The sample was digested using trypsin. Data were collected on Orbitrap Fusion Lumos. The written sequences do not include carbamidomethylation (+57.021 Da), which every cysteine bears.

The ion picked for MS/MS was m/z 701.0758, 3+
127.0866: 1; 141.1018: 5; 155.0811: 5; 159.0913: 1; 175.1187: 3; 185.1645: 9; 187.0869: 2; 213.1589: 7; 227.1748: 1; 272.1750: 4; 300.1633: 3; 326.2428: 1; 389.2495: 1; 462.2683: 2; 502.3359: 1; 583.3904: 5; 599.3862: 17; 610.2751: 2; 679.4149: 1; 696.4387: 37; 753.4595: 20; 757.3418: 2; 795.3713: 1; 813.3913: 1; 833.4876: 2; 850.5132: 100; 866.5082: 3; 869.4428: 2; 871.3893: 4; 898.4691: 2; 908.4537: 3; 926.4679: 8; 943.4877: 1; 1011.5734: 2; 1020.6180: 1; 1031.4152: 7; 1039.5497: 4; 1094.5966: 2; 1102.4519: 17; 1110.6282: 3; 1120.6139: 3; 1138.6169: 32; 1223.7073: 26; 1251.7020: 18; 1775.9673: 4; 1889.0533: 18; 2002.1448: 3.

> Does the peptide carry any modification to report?
No, none to report.

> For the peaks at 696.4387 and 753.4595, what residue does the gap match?
Subtraction gives 57.0208, which matches the residue mass of glycine (G) (57.0215).

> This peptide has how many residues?
Its length is 21 residues.

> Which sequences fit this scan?
VLLTRPGEGGTGLPGPPLITR
Reliability: 99%

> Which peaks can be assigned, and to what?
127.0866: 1 internal PG-CO; 141.1018: 5 ?; 155.0811: 5 internal PG; 159.0913: 1 ?; 175.1187: 3 y1; 185.1645: 9 a2; 187.0869: 2 ?; 213.1589: 7 b2; 227.1748: 1 internal LL; 272.1750: 4 ?; 300.1633: 3 ?; 326.2428: 1 b3; 389.2495: 1 y3; 462.2683: 2 b9²⁺; 502.3359: 1 y4; 583.3904: 5 b5; 599.3862: 17 y5; 610.2751: 2 ?; 679.4149: 1 y6-NH3; 696.4387: 37 y6; 753.4595: 20 y7; 757.3418: 2 ?; 795.3713: 1 ?; 813.3913: 1 ?; 833.4876: 2 y8-NH3; 850.5132: 100 y8; 866.5082: 3 b8; 869.4428: 2 ?; 871.3893: 4 ?; 898.4691: 2 ?; 908.4537: 3 ?; 926.4679: 8 ?; 943.4877: 1 ?; 1011.5734: 2 ?; 1020.6180: 1 y10; 1031.4152: 7 ?; 1039.5497: 4 ?; 1094.5966: 2 ?; 1102.4519: 17 ?; 1110.6282: 3 a12; 1120.6139: 3 b12-H2O; 1138.6169: 32 b12; 1223.7073: 26 a13; 1251.7020: 18 b13; 1775.9673: 4 y18; 1889.0533: 18 y19; 2002.1448: 3 y20.
Further peaks fit a co-eluting peptide: LWACNFCFQR [z=2] - 610.2751 [y4] | 757.3418 [y5] | 871.3893 [y6] | 1031.4152 [y7] | 1102.4519 [y8]